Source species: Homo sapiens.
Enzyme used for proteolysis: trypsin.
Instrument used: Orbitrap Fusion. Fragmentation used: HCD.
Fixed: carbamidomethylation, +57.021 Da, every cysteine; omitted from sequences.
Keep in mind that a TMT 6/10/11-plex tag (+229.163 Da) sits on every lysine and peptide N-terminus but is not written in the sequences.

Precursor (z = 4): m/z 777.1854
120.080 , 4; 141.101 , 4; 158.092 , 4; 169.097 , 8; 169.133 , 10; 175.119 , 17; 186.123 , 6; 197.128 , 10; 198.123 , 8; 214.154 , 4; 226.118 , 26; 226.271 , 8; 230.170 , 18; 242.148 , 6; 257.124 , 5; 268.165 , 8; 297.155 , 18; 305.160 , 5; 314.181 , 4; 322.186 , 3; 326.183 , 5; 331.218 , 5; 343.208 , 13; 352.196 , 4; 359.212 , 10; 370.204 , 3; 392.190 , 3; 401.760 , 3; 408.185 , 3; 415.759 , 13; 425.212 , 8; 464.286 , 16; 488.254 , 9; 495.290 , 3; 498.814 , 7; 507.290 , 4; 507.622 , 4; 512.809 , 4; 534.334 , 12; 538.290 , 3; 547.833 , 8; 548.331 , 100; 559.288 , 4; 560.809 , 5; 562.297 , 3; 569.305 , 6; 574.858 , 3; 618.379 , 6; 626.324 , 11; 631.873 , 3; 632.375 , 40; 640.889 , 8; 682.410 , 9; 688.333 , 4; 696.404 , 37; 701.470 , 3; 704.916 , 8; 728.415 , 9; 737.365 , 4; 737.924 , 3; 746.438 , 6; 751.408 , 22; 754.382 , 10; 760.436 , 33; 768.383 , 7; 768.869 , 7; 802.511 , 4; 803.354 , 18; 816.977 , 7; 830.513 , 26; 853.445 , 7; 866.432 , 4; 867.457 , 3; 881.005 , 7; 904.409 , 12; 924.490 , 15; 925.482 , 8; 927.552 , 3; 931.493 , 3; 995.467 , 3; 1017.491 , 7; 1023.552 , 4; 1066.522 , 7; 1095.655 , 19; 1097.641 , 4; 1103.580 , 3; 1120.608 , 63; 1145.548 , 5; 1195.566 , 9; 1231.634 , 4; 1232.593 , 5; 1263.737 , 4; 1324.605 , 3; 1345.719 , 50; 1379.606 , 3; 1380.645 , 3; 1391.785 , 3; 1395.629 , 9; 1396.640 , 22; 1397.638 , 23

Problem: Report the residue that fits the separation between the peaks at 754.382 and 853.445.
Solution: The residue matching the gap of 99.063 is valine (V), residue mass 99.068.

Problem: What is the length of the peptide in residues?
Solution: Peptide length = 25 residues.

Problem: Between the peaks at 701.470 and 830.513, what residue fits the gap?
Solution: Gap 129.043: glutamate (E), residue mass 129.043.

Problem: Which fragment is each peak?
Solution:
175.119  y1
343.208  y3
569.305  y5
626.324  y6
754.382  y7
853.445  y8
924.490  y9
1023.552  y10
1120.608  y11
560.809  y11^2
1345.719  y13
701.470  b2
830.513  b3
415.759  b3^2
464.286  b4^2
512.809  b5^2
1095.655  b6
548.331  b6^2
1263.737  b8
632.375  b8^2
696.404  b9^2
760.436  b10^2
816.977  b11^2
881.005  b12^2
158.092  y1-NH3
326.183  y3-NH3
1103.580  y11-NH3
1231.634  y12-NH3
802.511  a3
141.101  int PA-CO
169.097  int PA
169.133  int PV-CO
197.128  int PV
198.123  int QP-CO
214.154  int QL-CO
226.118  int QP
242.148  int QL
257.124  int QQ
268.165  int PVA
297.155  int PAQ
425.212  int PAQQ
495.290  int PVAVQ
562.297  int PPAPAQ
230.170  intact tag

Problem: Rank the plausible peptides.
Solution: NKEPPAPAQQLQPQPVAVQGPEPAR
Certainty: 99%